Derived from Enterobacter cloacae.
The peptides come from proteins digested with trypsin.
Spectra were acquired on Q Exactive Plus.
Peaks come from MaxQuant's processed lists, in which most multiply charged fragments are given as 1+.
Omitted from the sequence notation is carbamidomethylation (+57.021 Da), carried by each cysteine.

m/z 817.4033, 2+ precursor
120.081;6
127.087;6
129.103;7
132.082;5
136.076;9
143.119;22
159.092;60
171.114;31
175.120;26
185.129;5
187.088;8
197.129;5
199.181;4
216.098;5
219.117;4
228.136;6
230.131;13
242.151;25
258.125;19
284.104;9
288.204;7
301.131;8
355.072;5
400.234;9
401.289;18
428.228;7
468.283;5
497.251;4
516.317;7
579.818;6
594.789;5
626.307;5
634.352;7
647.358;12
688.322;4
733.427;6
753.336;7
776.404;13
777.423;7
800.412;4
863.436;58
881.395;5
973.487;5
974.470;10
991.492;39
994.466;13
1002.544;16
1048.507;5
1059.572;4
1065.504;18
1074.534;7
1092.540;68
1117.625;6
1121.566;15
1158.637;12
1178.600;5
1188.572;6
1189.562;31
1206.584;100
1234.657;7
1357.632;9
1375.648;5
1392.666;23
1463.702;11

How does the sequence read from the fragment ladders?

The precursor m/z of 817.4033 at charge 2+ translates to a neutral mass of 1632.792 Da.

Stepping through the y ions from the C-terminus, beginning from water plus a proton (19.018):
y1 175.120: +156.102 = R
y2 288.204: +113.084 = L/I
y3 401.289: +113.085 = L/I
y4 516.317: +115.028 = D
y5 647.358: +131.041 = M
y6 776.404: +129.046 = E
y7 863.436: +87.032 = S
y8 991.492: +128.056 = Q
y9 1092.540: +101.048 = T
y10 1206.584: +114.044 = N
y11 1392.666: +186.082 = W
y12 1463.702: +71.036 = A
Delta (MH+ - last y): 170.10 = maybe A + V, or G + L/I; order not shown

b ions, from the N-terminus, starting at a proton (1.007):
b2 171.114: +170.107 = maybe A + V, or G + L/I; order not shown
b3 242.151: +71.037 = A
b4 428.228: +186.077 = W

From these steps alone: <170.107>AWNTQSEMDLLR. Any L could be I.

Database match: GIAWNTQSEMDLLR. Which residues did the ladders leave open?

170.107 = GI (calculated 170.106)
Peptide mass: 1632.793 Da (calculated).

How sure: confident, 99%
Assigned peaks: 175.12 (y1), 288.20 (y2), 401.29 (y3), 516.32 (y4), 647.36 (y5), 776.40 (y6), 863.44 (y7), 991.49 (y8), 1092.54 (y9), 1206.58 (y10), 1392.67 (y11), 1463.70 (y12), 171.11 (b2), 242.15 (b3), 428.23 (b4), 973.49 (y8-18), 974.47 (y8-17), 1074.53 (y9-18), 1188.57 (y10-18), 1189.56 (y10-17), 594.79 (y10-18^2), 1375.65 (y11-17), 688.32 (y11-17^2), 143.12 (a2), 400.23 (a4), 185.13 (int. IA), 216.10 (int. NT), 230.13 (int. AW-28), 258.13 (int. AW), 301.13 (int. WN), 159.09 (imm W)